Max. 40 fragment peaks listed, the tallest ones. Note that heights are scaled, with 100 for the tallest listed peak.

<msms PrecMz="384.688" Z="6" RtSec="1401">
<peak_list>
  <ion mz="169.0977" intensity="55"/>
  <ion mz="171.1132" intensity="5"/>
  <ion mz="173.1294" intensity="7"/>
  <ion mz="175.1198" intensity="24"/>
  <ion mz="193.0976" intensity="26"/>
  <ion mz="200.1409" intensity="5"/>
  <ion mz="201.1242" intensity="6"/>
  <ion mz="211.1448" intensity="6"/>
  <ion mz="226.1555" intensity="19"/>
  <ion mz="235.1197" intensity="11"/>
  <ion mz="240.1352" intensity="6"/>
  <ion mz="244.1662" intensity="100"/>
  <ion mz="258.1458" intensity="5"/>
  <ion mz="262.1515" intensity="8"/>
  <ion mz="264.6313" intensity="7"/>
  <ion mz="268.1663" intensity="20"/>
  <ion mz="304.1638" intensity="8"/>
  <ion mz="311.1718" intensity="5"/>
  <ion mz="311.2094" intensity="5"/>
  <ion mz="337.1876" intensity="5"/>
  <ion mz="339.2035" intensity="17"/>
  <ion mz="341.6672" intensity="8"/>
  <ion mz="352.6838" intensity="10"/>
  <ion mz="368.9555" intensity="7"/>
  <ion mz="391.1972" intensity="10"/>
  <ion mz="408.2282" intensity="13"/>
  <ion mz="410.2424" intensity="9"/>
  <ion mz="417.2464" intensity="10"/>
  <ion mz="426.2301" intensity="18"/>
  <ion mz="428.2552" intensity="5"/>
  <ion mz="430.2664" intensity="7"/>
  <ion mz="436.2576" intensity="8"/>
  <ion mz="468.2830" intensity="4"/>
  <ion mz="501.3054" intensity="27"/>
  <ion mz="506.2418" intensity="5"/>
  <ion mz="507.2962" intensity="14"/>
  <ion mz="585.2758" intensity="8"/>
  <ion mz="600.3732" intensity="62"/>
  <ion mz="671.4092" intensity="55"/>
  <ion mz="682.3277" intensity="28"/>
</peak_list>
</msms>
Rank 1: GYLGPPHQGPPM[+15.9949]HHVPGHESR, 0.90
PTMs: oxidation on M12 | Elemental formula: C101H147N33O28S | Calculated mass: 2302.0814 Da | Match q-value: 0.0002
Peaks accounted for:
175.1198: y1
262.1515: y2
264.6313: y4 2+
585.2758: y5
682.3277: y6
341.6672: y6 2+
391.1972: b4
352.6838: b7-H2O 2+
193.0976: a2
Further peaks fit a co-eluting peptide: PAVASVPK (2+), giving b2 169.0977, y2 244.1662, b3 268.1663, b4 339.2035, y4 430.2664, y5 501.3054, y6 600.3732, y7 671.4092

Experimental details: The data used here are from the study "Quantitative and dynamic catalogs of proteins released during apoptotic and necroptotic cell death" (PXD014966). The sample originates from Homo sapiens. The sample: time: 1 h; method: label-free. Protease: trypsin. Dissociation method: HCD.